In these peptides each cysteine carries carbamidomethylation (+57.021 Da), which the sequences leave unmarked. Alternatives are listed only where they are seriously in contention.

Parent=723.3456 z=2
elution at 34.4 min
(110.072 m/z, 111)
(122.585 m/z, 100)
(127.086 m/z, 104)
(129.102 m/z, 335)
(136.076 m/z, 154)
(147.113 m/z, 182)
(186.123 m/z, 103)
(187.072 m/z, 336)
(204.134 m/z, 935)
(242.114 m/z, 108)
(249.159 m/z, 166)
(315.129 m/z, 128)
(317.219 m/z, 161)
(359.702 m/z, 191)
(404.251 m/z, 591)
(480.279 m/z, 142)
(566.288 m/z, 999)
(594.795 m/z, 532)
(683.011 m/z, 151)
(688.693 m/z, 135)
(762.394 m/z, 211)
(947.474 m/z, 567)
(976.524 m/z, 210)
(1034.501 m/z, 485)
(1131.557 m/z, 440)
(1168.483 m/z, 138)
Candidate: ADAGPSGQGDSVSIGK
Match probability: 99%
Theoretical neutral mass: 1444.6794 Da | Precursor error: -1.9 ppm | Intensity explained: 79% | Bond coverage: 10 of 15 | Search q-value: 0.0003 | Protein: G protein-regulated inducer of neurite outgrowth 1 (GPRIN1, Q7Z2K8) | Protein's organism: Homo sapiens | Observed mass: 1444.677 Da | Residues whose order the peaks leave open: A1-D2, G7-Q8, G9-V12
Ion assignments: [(129.102, "y1-H2O"), (147.113, "y1"), (186.123, "y2-H2O"), (187.072, "b2"), (204.134, "y2"), (242.114, "int GPS"), (315.129, "b4"), (317.219, "y3"), (404.251, "y4"), (566.288, "y12²⁺"), (594.795, "y13²⁺"), (762.394, "y8"), (947.474, "y10"), (1034.501, "y11"), (1131.557, "y12")]

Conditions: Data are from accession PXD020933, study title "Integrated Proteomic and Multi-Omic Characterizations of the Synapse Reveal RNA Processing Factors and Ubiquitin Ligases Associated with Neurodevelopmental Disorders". The study's record names Homo sapiens and Mus musculus. Conditions of this sample: material: fetal cortex; time: third trimester; extract: postsynaptic density fraction. Digestion protease: trypsin. The instrument was Q Exactive, and the fragmentation method was HCD.